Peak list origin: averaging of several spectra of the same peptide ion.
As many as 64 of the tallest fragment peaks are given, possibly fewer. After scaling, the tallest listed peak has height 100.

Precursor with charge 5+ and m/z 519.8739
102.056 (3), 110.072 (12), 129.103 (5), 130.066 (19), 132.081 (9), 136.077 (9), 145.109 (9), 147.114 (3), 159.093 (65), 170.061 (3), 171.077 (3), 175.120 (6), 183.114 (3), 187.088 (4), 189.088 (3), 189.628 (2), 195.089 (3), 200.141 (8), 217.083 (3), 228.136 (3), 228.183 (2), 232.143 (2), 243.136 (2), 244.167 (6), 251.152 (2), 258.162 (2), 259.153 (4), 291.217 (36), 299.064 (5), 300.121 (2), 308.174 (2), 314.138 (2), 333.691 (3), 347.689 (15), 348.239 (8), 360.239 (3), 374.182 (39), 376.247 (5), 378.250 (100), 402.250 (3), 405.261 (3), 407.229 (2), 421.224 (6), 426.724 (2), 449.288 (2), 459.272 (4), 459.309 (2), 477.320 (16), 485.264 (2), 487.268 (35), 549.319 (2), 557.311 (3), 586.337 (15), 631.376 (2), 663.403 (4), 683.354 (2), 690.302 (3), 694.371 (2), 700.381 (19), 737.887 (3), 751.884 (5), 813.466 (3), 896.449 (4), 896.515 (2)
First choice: (+144.10)-NDLVNLSGVDHGHLTSEWVSK(+144.10) - high, 99%
Molecular formula: C108[13C]6H179N31[15N]2O36
Theoretical neutral mass: 2594.3332 Da
Bonds covered: 12 of 20
Explained peaks: 102.06 immonium E, 110.07 immonium H, 145.11 intact tag, 159.09 immonium W, 171.08 internal TS-H2O, 189.09 internal TS, 189.63 y2++, 195.09 internal HG, 200.14 internal NL-CO, 217.08 internal SE, 228.14 internal NL, 251.15 internal HL, 259.15 b1, 291.22 y1, 308.17 internal GHL, 360.24 y2-H2O, 374.18 b2, 378.25 y2, 459.27 a3, 459.31 y3-H2O, 477.32 y3, 487.27 b3, 586.34 b4, 663.40 y4, 683.35 b12++, 700.38 b5, 751.88 b13++, 813.47 b6

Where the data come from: The biological source of the sample is Plasmodium falciparum. Fragmentation by HCD.